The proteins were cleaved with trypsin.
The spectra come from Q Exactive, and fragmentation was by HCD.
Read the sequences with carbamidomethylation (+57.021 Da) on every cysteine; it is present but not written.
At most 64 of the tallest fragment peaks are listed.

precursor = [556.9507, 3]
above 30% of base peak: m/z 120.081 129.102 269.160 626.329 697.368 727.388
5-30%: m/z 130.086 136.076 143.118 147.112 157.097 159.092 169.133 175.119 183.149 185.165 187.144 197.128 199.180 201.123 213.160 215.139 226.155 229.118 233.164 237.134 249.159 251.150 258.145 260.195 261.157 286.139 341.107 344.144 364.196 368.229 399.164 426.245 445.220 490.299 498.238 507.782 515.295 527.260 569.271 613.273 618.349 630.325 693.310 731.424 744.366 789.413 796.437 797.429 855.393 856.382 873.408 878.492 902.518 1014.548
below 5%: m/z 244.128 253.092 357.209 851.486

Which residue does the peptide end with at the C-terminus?
Residue: leucine or isoleucine (L/I).

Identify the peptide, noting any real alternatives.
KPWDVAVENDFVHL (prob. 99%)

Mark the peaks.
m/z 120.08: imm F
m/z 159.09: imm W
m/z 201.12: VE-CO internal
m/z 226.16: b(2)
m/z 229.12: VE internal
m/z 237.13: VH internal
m/z 251.15: y(2)-H2O
m/z 269.16: y(2)
m/z 286.14: DVA internal
m/z 368.23: y(3)
m/z 399.16: PWD internal
m/z 515.30: y(4)
m/z 527.26: b(4)
m/z 569.27: PWDVA internal
m/z 626.33: b(5)
m/z 630.33: y(5)
m/z 697.37: b(6)
m/z 744.37: y(6)
m/z 796.44: b(7)
m/z 855.39: y(7)-H2O
m/z 856.38: y(7)-NH3
m/z 873.41: y(7)

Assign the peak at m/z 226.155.
m/z 226.155 is b(2): the first 2 residues (KP), charge 1+.

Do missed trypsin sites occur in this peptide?
Zero missed sites.

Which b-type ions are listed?
b2, b4, b5, b6 and b7.